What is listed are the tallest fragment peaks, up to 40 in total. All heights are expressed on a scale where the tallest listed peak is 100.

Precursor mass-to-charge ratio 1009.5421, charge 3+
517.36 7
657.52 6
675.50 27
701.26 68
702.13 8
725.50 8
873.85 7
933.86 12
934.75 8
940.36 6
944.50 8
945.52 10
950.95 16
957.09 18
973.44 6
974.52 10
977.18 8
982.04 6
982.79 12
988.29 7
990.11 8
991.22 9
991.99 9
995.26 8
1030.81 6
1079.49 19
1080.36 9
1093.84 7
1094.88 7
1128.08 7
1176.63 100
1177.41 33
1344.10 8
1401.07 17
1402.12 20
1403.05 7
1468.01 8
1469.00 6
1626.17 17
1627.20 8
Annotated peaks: 657.52 -> b7-H2O | 675.50 -> b7 | 701.26 -> y13++ | 933.86 -> y18++ | 973.44 -> y19-H2O++ | 1030.81 -> y20++ | 1079.49 -> y21++ | 1093.84 -> y10 | 1128.08 -> y22++ | 1176.63 -> y23++ | 1401.07 -> y13 | 1626.17 -> b17 | 1627.20 -> b17 iso1
Candidate: SAPPPPQPPPPPPPPSSPPLPSTEPQLPPK isolated at M+1 [90%]
Formula: C142H217N33O40 | Theoretical neutral mass: 3024.5961 Da | Neutral mass: 3025.604 Da (M+1 peak) | Order not shown by the fragments: S1-Q7, P13-S17, P18-L20, P21-K30

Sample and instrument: The sample was taken from Selaginella moellendorffii. Experimental condition: run type: fraction series; material: green tissue; extract: native protein extract, size exclusion chromatography; fraction: SEC fraction 05. The peptides come from proteins digested with trypsin. Mass spectrometer: Orbitrap Fusion Lumos. Low-resolution MS/MS; allow 0.5 m/z on fragment masses.